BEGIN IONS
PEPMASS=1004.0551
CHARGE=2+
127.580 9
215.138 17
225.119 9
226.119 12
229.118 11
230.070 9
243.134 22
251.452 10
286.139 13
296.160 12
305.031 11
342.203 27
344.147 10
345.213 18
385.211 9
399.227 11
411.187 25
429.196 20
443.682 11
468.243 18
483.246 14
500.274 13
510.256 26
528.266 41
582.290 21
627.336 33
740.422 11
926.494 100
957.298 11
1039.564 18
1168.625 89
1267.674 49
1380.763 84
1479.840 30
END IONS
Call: none found
Precursor neutral mass: 2006.096 Da

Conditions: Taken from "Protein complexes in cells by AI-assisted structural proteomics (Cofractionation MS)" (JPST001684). Material from Bacillus subtilis subsp. subtilis str. 168 was analysed. Sample conditions: strain: 168. Digestion: trypsin. Recorded on Q Exactive.